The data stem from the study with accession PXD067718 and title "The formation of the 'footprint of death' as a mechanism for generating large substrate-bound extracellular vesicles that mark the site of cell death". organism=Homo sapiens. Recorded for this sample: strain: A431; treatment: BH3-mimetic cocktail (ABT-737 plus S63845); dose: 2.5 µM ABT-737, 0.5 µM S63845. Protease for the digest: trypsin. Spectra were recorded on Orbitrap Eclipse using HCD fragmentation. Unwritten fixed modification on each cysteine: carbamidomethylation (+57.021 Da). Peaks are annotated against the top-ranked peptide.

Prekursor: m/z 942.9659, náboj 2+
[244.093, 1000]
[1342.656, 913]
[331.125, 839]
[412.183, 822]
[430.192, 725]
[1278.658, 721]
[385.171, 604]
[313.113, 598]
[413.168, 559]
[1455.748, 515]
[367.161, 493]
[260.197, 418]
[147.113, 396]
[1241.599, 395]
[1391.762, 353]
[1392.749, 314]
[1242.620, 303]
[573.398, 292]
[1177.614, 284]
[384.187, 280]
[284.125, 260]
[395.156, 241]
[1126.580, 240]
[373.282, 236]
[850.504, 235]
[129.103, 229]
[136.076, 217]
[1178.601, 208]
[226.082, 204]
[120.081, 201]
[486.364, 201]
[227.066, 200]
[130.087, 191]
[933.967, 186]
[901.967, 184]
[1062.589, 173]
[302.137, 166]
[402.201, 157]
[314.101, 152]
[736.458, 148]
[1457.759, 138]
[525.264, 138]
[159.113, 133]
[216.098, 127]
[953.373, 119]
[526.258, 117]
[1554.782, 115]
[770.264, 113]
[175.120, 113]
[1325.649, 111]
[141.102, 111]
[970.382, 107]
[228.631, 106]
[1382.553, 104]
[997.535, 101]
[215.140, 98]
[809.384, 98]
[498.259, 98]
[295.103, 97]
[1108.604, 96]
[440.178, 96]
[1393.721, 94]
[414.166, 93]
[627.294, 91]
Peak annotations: 147.113 (y1 +K) | 260.197 (y2 +L) | 373.282 (y3 +I) | 486.364 (y4 +L) | 573.398 (y5 +S) | 736.458 (y6 +Y) | 850.504 (y7 +N) | 997.535 (y8 +M(ox)) | 1126.580 (y9 +E) | 1241.599 (y10 +D) | 1342.656 (y11 +T) | 1455.748 (y12 +I) | 244.093 (b2 +QD) | 331.125 (b3 +S) | 430.192 (b4 +V) | 129.103 (y1-H2O) | 130.087 (y1-NH3) | 1062.589 (y9-CH4SO) | 1177.614 (y10-CH4SO) | 1278.658 (y11-CH4SO) | 226.082 (b2-H2O) | 227.066 (b2-NH3) | 313.113 (b3-H2O) | 314.101 (b3-NH3) | 412.183 (b4-H2O) | 413.168 (b4-NH3) | 525.264 (b5-H2O) | 526.258 (b5-NH3) | 627.294 (b6-NH3) | 1382.553 (b12-NH3) | 216.098 (a2) | 402.201 (a4) | 933.967 (parent-H2O^2) | 215.140 (internal IT) | 284.125 (internal DSV-H2O) | 302.137 (internal DSV) | 136.076 (Y immonium)
Candidate: QDSVITDEM(ox)NYSLILK [confident, 99%]
Molecular formula: C81H133N19O30S; Calculated monoisotopic mass: 1883.9186 Da; Error: -0.7 ppm; Explained intensity: 71%; Backbone bonds with an ion: 14 of 15; Protein's organism: Homo sapiens